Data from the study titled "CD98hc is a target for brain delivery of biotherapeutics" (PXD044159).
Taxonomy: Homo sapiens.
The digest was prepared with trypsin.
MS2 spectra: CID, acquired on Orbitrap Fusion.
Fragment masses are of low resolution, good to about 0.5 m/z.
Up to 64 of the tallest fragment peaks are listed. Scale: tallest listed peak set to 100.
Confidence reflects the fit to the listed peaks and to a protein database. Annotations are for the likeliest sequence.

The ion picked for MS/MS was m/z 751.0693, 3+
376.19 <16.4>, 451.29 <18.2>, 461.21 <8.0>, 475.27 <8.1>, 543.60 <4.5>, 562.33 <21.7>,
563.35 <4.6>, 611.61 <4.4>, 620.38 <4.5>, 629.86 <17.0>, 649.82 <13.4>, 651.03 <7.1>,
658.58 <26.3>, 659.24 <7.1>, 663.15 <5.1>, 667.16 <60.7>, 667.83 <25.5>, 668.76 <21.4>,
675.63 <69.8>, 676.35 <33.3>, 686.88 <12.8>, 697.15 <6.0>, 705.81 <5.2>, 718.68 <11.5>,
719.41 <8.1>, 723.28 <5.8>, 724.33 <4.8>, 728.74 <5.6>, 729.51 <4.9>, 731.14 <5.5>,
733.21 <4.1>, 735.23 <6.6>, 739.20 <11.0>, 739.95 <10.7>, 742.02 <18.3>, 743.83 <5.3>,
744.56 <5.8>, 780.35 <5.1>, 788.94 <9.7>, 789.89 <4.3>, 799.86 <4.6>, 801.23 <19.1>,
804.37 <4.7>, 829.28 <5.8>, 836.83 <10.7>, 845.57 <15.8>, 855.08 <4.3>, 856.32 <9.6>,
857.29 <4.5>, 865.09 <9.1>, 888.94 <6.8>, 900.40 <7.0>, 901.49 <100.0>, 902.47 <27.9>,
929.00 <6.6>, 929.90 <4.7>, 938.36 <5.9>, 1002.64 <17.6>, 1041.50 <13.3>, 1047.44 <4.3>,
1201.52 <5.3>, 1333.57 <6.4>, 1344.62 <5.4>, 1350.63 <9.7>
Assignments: 376.19 [y1], 475.27 [y2], 562.33 [y3], 804.37 [y5], 901.49 [y6], 451.29 [y6^2], 629.86 [y7^2], 686.88 [y8^2], 743.83 [y9^2], 801.23 [y10^2], 865.09 [y11^2], 929.00 [y12^2], 1002.64 [y13^2], 1350.63 [b9], 788.94 [b11^2], 845.57 [b12^2], 888.94 [b13^2], 938.36 [b14^2], 1333.57 [b9-NH3], 667.16 [b9-H2O^2 or b9-NH3^2], 675.63 [b9^2 or y4], 836.83 [b12-NH3^2 or b12-H2O^2], 563.35 [y3 13C], 902.47 [y6 13C]
Peptide call: SC[Carbamidomethyl]FQQNNNK[TMT6plex]PEISVK[TMT6plex]
How sure: secure, 99%
Chemical formula: C91[13C]8H161N25[15N]2O30S
Intensity explained: 58%
Bond coverage: 13 of 14
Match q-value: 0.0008
Protein: Utrophin (UTRN, P46939)
Position in protein: 3022-3036
Precursor neutral mass: 2250.186 Da